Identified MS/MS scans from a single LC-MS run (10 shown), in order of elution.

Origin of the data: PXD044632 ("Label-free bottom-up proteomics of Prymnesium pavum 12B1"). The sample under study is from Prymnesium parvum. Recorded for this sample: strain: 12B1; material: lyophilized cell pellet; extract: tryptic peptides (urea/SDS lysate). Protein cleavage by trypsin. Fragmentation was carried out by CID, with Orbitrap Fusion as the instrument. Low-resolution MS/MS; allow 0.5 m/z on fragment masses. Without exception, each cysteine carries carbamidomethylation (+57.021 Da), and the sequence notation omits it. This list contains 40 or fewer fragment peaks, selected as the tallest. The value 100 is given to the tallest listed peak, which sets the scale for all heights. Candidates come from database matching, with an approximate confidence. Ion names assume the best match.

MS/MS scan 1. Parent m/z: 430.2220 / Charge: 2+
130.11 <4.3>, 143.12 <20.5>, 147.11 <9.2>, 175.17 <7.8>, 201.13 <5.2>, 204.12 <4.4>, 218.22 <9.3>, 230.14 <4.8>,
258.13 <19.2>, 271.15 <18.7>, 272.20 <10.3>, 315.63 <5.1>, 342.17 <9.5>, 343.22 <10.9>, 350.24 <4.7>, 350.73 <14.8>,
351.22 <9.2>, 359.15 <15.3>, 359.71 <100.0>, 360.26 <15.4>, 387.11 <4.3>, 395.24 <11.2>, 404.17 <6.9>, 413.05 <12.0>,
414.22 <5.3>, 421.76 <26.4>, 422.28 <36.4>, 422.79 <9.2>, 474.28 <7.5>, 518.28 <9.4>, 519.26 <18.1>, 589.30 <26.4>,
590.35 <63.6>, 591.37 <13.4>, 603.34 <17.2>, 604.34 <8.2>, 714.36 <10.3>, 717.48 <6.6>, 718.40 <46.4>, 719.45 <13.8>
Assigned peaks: 130.11 is y1-17, 143.12 is b2, 147.11 is y1, 201.13 is y2-17, 218.22 is y2, 271.15 is b3, 342.17 is b4, 359.15 is y6(2+), 387.11 is y3-17, 404.17 is y3, 518.28 is y4, 589.30 is y5, 717.48 is y6
Match: AAQANWAK
Chance of being right: 0.99
Competing matches: none found

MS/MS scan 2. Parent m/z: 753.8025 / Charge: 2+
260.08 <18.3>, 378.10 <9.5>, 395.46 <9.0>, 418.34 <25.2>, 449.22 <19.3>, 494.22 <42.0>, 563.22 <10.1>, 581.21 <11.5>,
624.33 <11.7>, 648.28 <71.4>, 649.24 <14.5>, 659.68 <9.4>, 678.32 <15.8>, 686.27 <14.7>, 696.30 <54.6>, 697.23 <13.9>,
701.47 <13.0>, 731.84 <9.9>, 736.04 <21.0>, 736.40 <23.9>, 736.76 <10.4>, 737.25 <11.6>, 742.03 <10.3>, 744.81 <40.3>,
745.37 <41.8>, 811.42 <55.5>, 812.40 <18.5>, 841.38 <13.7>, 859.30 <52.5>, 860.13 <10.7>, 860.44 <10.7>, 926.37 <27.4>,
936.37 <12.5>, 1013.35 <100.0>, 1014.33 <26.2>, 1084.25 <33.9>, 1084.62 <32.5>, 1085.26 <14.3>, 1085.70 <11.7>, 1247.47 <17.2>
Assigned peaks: 260.08 is b3, 494.22 is b5, 563.22 is b6-18, 581.21 is b6, 624.33 is y11(2+), 648.28 is y6, 649.24 is y6 iso1, 659.68 is y12(2+), 678.32 is b7-18, 696.30 is b7, 697.23 is b7 iso1, 744.81 is precursor-18(2+), 811.42 is y7, 812.40 is y7 iso1, 841.38 is b8-18, 859.30 is b8, 860.13 is b8 iso1, 926.37 is y8, 1013.35 is y9, 1014.33 is y9 iso1, 1084.25 is y10, 1247.47 is y11
Match: GMAYASDYPDDSSK
Chance of being right: 0.99
Competing matches: none found

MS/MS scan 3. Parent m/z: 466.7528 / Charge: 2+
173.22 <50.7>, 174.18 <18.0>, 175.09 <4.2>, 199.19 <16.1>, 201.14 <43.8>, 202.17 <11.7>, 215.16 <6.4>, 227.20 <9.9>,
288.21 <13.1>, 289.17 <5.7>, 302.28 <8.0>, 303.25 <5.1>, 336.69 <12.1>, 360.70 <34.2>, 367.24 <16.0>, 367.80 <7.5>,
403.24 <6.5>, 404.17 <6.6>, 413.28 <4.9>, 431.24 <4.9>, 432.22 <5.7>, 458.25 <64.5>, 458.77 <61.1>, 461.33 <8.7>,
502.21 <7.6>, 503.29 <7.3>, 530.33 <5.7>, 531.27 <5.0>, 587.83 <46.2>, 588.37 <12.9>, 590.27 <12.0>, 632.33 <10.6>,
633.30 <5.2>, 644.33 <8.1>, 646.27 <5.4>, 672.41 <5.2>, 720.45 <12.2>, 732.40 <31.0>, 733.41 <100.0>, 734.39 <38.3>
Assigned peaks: 173.22 is a2, 175.09 is y1, 201.14 is b2, 288.21 is y2, 302.28 is b3, 403.24 is y3, 413.28 is b4-18, 431.24 is b4, 458.25 is precursor-18(2+), 530.33 is b5, 732.40 is y6
Match: SITEVDLR
Chance of being right: 0.99
Competing matches: none found

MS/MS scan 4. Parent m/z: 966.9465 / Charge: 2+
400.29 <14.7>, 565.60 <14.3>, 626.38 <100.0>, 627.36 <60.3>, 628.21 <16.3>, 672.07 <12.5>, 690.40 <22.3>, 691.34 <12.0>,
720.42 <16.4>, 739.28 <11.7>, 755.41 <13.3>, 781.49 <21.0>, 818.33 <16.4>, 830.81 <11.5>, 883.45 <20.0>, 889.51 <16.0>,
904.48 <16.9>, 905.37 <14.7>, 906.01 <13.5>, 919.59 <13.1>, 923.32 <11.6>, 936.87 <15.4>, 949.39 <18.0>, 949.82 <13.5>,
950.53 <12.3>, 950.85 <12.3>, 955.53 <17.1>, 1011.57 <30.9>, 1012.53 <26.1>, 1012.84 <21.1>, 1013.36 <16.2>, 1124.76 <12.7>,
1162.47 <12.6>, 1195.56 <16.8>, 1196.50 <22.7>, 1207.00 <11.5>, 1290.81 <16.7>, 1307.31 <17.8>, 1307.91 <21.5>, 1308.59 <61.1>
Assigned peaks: 400.29 is y3, 626.38 is y5, 672.07 is y12(2+), 720.42 is b7-18 or y13-18(2+), 883.45 is y7, 904.48 is b9-18, 1011.57 is y9, 1124.76 is y10, 1195.56 is y11
Match: TATSDDFALGAEQPEQPR
Chance of being right: 0.90
Competing matches: none found

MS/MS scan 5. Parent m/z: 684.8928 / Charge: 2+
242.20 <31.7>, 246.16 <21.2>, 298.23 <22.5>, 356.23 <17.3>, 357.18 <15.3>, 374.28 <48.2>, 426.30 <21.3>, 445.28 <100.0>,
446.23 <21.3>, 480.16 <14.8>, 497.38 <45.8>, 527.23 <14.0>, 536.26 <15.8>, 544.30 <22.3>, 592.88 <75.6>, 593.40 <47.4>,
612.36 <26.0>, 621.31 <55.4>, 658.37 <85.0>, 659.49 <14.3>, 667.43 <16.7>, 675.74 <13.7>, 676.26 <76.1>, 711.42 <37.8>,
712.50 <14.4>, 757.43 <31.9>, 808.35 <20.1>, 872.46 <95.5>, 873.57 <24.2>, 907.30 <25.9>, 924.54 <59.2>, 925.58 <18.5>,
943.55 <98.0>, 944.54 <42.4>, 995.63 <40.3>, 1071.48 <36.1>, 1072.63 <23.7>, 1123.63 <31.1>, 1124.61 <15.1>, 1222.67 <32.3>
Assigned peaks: 246.16 is y2, 298.23 is b3, 356.23 is y3-18, 374.28 is y3, 426.30 is b4, 445.28 is y4, 446.23 is y4 iso1, 480.16 is b5-17, 497.38 is b5, 527.23 is y5-17 or y10-18(2+), 536.26 is y10(2+), 544.30 is y5, 592.88 is y11(2+), 612.36 is b6, 658.37 is y6, 659.49 is y6 iso1, 676.26 is precursor-18(2+), 711.42 is b7, 712.50 is b7 iso1, 757.43 is y7, 808.35 is b8-17, 872.46 is y8, 873.57 is y8 iso1, 924.54 is b9, 925.58 is b9 iso1, 943.55 is y9, 944.54 is y9 iso1, 995.63 is b10, 1071.48 is y10, 1072.63 is y10 iso1, 1123.63 is b11, 1124.61 is b11 iso1, 1222.67 is b12
Match: ALLQADVNVAQVK
Chance of being right: 0.99
Competing matches: none found

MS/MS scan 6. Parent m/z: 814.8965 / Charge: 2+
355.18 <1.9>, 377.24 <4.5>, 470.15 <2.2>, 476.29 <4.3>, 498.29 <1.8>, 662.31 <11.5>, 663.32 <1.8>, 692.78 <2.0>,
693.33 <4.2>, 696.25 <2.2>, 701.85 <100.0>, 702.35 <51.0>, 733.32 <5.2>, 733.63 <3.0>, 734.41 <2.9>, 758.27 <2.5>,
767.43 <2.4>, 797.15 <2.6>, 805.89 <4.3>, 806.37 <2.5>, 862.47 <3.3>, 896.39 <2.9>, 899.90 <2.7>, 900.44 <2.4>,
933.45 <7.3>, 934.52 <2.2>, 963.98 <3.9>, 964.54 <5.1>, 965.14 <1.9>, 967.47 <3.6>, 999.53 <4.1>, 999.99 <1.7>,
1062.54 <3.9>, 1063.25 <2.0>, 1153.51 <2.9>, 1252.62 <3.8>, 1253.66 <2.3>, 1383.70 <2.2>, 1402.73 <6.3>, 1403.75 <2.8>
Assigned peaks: 377.24 is y3, 476.29 is y4, 662.31 is y6, 663.32 is y6 iso1, 696.25 is b6, 701.85 is y13(2+), 733.32 is y7, 767.43 is b7, 805.89 is precursor-18(2+), 862.47 is y8, 896.39 is b8, 933.45 is y9, 934.52 is y9 iso1, 967.47 is b9, 1062.54 is y10, 1153.51 is b11, 1252.62 is b12, 1253.66 is b12 iso1, 1383.70 is b13, 1402.73 is y13, 1403.75 is y13 iso1
Match: LLPNEEAEAGEVMAR
Chance of being right: 0.99
Competing matches: none found

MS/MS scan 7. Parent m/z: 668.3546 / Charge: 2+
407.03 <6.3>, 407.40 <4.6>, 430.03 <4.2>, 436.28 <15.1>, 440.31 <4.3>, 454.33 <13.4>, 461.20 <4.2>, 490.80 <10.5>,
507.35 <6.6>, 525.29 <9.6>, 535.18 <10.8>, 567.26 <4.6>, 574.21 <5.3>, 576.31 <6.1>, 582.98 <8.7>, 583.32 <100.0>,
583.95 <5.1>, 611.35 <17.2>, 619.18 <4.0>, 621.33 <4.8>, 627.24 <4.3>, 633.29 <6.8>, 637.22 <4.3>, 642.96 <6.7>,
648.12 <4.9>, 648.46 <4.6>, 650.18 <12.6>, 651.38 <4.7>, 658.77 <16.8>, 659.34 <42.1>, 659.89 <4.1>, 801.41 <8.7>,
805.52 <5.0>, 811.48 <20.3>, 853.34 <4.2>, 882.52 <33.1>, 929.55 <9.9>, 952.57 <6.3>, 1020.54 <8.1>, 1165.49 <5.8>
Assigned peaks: 407.03 is y3, 436.28 is b5-18, 454.33 is b5, 507.35 is b6-18, 525.29 is b6, 535.18 is y4, 583.32 is y10(2+), 648.46 is y5, 659.34 is precursor-18(2+), 801.41 is b8, 811.48 is y6, 882.52 is y7, 929.55 is b9, 1165.49 is y10
Match: VAPSVAYIQTMR
Chance of being right: 0.99
Competing matches: none found

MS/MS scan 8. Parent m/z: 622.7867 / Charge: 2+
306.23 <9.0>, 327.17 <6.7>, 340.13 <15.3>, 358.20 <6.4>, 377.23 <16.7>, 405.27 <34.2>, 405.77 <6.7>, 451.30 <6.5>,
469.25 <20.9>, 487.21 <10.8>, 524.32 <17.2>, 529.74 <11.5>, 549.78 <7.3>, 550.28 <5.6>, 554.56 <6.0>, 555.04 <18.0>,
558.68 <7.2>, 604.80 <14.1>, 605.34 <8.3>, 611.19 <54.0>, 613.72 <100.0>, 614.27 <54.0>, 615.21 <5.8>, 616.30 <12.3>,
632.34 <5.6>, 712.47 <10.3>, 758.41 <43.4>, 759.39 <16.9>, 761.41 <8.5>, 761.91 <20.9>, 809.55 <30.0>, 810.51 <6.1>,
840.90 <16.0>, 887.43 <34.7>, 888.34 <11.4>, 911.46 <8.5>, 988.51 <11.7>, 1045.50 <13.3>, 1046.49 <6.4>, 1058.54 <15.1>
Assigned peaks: 306.23 is y2, 340.13 is b5-18, 358.20 is b5, 377.23 is y3, 469.25 is b6-18, 487.21 is b6, 524.32 is y4, 549.78 is y10-18(2+), 558.68 is y10(2+), 611.19 is y5, 613.72 is precursor-18(2+), 616.30 is b7-18, 758.41 is y6, 759.39 is y6 iso1, 887.43 is y7, 888.34 is y7 iso1, 911.46 is a10, 988.51 is y8, 1045.50 is y9, 1046.49 is y9 iso1
Match: AGAGTEFSFAMR
Chance of being right: 0.99
Competing matches: none found

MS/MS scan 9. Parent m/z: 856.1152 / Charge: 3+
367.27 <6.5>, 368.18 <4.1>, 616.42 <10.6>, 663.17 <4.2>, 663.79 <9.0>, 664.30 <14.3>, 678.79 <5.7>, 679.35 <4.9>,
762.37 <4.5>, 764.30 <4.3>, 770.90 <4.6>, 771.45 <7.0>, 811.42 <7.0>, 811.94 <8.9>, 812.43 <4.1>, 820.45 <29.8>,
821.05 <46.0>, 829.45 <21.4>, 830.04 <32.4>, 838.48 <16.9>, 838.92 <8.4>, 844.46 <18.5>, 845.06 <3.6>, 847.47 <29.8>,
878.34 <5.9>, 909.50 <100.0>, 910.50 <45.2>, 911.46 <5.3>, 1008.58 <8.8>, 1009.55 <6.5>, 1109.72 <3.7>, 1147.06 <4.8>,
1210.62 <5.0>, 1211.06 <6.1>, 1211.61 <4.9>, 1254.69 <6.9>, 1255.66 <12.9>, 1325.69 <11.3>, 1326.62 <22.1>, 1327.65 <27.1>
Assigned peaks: 678.79 is b14(2+), 770.90 is b16-18(2+), 820.45 is b17-18(2+), 829.45 is b17(2+) or b8-17, 878.34 is b18(2+), 909.50 is y8, 910.50 is y8 iso1, 1008.58 is y9, 1009.55 is y9 iso1, 1109.72 is y10
Match: KTSVADIMTPAAAVTTVPSSYTVQK
Chance of being right: 0.90
Competing matches: none found

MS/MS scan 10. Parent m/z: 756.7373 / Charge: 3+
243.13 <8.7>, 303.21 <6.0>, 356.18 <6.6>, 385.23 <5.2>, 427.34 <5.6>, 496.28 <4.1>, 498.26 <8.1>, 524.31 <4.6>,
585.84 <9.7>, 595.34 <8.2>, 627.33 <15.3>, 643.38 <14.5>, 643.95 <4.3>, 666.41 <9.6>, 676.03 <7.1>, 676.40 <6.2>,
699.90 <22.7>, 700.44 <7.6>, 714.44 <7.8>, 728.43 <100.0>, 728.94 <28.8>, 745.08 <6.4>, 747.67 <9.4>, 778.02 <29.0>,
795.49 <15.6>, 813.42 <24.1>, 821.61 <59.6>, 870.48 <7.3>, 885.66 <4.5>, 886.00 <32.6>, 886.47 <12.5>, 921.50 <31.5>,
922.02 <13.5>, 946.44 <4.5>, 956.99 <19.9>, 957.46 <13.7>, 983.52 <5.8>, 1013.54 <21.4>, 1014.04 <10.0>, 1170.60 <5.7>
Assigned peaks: 243.13 is b2, 303.21 is y2, 356.18 is b3, 427.34 is b4, 498.26 is b5, 585.84 is y11(2+), 627.33 is b6, 643.38 is y12(2+), 676.03 is y20(3+), 699.90 is y13(2+), 714.44 is b7, 728.43 is y14(2+), 778.02 is y15(2+), 795.49 is b8-18, 813.42 is b8, 821.61 is y16(2+), 870.48 is b9, 886.00 is y17(2+), 921.50 is y18(2+), 956.99 is y19(2+), 983.52 is b10, 1013.54 is y20(2+), 1170.60 is y11
Match: LELAAESVGIDPTVGELVGDKR
Chance of being right: 0.99
Competing matches: none found